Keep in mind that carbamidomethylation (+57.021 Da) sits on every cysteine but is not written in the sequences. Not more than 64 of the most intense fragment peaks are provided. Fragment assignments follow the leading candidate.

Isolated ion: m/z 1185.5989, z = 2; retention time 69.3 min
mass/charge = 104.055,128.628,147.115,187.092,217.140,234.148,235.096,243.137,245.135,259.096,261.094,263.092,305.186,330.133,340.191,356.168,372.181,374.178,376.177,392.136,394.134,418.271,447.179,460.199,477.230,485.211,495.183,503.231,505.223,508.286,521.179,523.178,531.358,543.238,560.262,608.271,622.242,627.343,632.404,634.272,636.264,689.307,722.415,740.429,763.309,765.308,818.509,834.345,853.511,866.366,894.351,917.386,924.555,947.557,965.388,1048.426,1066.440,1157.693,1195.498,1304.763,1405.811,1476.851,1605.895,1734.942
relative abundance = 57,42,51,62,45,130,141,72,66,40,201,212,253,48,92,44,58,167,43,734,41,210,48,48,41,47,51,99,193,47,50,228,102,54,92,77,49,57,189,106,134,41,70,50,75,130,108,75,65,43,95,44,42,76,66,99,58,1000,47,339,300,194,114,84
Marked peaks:
ion	m/z
y1 +K	147.12
y2 +S	234.15
y3 +A	305.19
y4 +L	418.27
y5 +L	531.36
y6 +T	632.40
y8 +SV	818.51
y9 +E	947.56
y11 +PI	1157.69
y12 +F	1304.76
y13 +T	1405.81
y14 +A	1476.85
y15 +E	1605.90
y16 +E	1734.94
b2 +MM	263.09
b3 +E	392.14
b4 +M	523.18
b5 +L	636.26
b6 +E	765.31
b7 +E	894.35
b8 +A	965.39
b9 +T	1066.44
b9-H2O	1048.43
b10-H2O	1195.50
a2	235.10
a4	495.18
a5	608.27
int ML-CO	217.14
int LE	243.14
int ML	245.14
int EE	259.10
int ME	261.09
int EEA	330.13
int PIE	340.19
int EML-H2O	356.17
int LEE	372.18
int EML	374.18
int MEML	505.22
int PIESVT	627.34
imm. M	104.06
Sequences that fit:
1. MMEMLEEATFPIESVTLLASK | secure
PTMs: none | Molecular formula: C104H172N22O34S3 | Calculated monoisotopic mass: 2369.1568 Da | From protein: Aspartate-semialdehyde dehydrogenase (asd, A0AAW8R7L7) | Position in protein: 19-39 | Protein's organism: Carnobacterium divergens | Order not fixed by the main ion series: P11-I12, S14-V15

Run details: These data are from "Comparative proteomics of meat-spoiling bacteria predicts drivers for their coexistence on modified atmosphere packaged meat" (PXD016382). Experimental condition: material: bacterial cells; medium: meat simulation medium; time: exponential growth phase. Proteolysis was carried out with trypsin. Which instrument and fragmentation? Q Exactive HF-X and HCD.